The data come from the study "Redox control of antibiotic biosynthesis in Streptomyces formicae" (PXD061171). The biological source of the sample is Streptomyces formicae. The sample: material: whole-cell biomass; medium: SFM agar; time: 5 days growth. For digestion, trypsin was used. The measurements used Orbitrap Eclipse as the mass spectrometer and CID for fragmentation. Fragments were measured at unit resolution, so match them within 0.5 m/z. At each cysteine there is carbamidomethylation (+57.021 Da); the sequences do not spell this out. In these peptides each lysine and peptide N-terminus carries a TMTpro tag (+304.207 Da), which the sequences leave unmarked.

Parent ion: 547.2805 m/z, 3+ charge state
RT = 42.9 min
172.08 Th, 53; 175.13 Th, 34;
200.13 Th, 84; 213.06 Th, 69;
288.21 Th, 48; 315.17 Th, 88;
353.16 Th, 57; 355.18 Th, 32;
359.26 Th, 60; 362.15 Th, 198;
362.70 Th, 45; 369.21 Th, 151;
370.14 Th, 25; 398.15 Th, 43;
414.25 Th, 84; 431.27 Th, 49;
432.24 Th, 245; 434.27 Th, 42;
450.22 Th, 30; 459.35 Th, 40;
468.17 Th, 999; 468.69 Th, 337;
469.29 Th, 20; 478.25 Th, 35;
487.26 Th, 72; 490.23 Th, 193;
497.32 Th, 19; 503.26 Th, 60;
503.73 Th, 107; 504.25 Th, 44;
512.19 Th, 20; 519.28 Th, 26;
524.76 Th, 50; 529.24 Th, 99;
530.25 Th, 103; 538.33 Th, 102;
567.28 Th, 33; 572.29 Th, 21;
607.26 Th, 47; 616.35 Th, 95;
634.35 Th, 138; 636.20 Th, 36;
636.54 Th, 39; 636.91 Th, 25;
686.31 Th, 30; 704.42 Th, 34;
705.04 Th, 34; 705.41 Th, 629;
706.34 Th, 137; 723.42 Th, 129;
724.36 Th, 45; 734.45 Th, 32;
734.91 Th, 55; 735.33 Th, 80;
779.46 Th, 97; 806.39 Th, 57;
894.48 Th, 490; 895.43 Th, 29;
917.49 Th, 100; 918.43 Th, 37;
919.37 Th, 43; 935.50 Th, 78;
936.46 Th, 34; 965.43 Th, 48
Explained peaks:
* 175.13 = y(1) +R
* 369.21 = y(3) +PP
* 497.32 = y(4) +Q
* 723.42 = y(6) +PE
* 362.15 = y(6)^2
* 935.50 = y(8) +PD
* 468.17 = y(8)^2
* 503.73 = y(9)^2 +A
* 434.27 = b(1) +E
* 634.35 = b(3) +AE
* 705.41 = b(4) +A
* 917.49 = b(6) +PD
* 572.29 = b(8)^2 +PE
* 616.35 = b(3)-18
* 370.14 = y(3) M+1
* 706.34 = b(4) M+1
* 936.46 = y(8) M+1
Plausible peptides:
1) EAEAPDPEQPPR: 0.99
PTMs: only the fixed ones; Calculated mass: 1638.8174 Da; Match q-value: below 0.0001; Species: Streptomyces formicae